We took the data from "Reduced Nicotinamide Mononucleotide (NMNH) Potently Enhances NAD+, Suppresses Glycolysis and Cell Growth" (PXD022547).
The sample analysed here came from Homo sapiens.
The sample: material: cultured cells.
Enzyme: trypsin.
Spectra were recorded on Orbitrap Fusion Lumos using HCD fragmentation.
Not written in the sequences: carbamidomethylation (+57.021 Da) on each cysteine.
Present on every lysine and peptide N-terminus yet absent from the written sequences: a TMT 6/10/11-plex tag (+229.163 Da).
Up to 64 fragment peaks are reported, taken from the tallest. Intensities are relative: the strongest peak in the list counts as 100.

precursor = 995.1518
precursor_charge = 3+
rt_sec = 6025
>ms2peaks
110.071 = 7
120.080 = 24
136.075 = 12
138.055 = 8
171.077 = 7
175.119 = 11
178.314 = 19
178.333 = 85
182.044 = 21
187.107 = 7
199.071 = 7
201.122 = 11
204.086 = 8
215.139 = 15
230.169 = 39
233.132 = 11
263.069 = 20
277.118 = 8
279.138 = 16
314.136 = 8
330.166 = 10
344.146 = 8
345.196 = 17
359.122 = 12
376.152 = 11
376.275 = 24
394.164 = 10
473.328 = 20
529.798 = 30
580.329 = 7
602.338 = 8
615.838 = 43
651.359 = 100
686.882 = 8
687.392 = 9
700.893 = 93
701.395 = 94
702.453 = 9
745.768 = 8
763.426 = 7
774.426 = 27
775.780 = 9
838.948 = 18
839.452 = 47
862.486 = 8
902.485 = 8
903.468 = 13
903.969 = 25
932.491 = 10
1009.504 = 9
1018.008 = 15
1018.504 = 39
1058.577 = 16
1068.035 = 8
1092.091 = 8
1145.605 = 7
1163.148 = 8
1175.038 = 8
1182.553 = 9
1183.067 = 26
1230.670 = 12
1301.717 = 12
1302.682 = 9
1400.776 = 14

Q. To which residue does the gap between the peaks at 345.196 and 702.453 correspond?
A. The gap is 357.257, which matches lysine (K) with a TMT 6/10/11-plex tag, residue mass 357.258.

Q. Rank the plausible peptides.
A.
* DKPSGDTAAVFEEGGDVDDLLDM(ox)I, probability 99%

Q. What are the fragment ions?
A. 651.359 -> b9^2, 701.395 -> b10^2+i, 700.893 -> b10^2, 615.838 -> b8^2, 230.169 -> tag ion, 529.798 -> b6^2, 774.426 -> b11^2, 903.969 -> b13^2+i, 120.080 -> imm F, 263.069 -> int(DM(ox)), 838.948 -> b12^2, 345.196 -> b1, 1058.577 -> b6, 279.138 -> y2, 1018.008 -> b16^2, 215.139 -> y2-CH4SO, 1400.776 -> b10, 903.468 -> b13^2, 359.122 -> int(EGGD), 1301.717 -> b9, 1230.670 -> b8, 376.152 -> y3-H2O, 330.166 -> y3-CH4SO, 394.164 -> y3, 1182.553 -> b19^2, 702.453 -> b2, 277.118 -> int(FE), 344.146 -> int(DDL)

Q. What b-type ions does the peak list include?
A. b1, b2, b6, b8, b9, b10, b11, b12, b13, b16 and b19.

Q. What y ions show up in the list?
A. y2 and y3.